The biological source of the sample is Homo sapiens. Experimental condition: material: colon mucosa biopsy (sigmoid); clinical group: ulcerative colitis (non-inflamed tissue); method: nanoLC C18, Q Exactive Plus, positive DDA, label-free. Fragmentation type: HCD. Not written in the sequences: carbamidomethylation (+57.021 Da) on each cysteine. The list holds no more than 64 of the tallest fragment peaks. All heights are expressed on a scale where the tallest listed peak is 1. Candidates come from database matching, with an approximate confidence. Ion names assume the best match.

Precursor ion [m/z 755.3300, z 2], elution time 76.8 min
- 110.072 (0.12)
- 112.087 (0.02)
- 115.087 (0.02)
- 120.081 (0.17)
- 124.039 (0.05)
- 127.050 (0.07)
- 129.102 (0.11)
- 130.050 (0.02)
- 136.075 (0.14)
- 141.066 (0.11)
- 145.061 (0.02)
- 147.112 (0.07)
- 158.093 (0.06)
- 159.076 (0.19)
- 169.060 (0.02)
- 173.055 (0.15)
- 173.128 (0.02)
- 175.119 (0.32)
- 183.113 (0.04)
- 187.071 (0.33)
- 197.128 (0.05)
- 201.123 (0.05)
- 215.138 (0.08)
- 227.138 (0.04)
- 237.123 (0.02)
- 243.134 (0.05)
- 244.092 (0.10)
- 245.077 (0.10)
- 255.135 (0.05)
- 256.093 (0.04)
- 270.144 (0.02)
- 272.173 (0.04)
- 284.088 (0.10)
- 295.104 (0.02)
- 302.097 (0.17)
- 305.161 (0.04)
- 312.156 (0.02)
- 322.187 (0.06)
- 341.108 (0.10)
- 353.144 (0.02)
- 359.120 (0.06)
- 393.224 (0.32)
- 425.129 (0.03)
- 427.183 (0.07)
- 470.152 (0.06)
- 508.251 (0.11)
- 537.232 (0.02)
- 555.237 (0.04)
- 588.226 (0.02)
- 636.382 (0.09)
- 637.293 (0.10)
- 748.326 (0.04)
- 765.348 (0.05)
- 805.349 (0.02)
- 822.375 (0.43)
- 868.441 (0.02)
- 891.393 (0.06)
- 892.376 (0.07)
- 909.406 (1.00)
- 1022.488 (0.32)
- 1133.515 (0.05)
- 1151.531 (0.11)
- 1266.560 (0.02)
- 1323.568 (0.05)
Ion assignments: 175.119 is y1, 322.187 is y2, 393.224 is y3, 508.251 is y4, 637.293 is y5, 765.348 is y6, 822.375 is y7, 909.406 is y8, 1022.488 is y9, 1151.531 is y10, 1266.560 is y11, 1323.568 is y12, 187.071 is b2, 244.092 is b3, 359.120 is b4, 158.093 is y1-NH3, 305.161 is y2-NH3, 748.326 is y6-NH3, 805.349 is y7-NH3, 891.393 is y8-H2O, 892.376 is y8-NH3, 1133.515 is y10-H2O, 169.060 is b2-H2O, 341.108 is b4-H2O, 470.152 is b5-H2O, 159.076 is a2, 127.050 is internal SG-H2O, 145.061 is internal SG, 173.055 is internal GD, 173.128 is internal LS-CO, 183.113 is internal LS-H2O, 201.123 is internal LS, 215.138 is internal EL-CO, 243.134 is internal EL, 245.077 is internal DE, 284.088 is internal EGD-H2O, 302.097 is internal EGD, 112.087 is Imm-R-NH3, 120.081 is Imm-F
Proposed peptide: GEGDELSGQEDAFR (99%)
Mods: none
Formula: C61H92N18O27
Calculated mass: 1508.6379 Da
Precursor error: +5.0 ppm
Backbone bonds with an ion: 12 of 13
Neutral mass: 1508.645 Da
Residues whose order the peaks leave open: G1-E2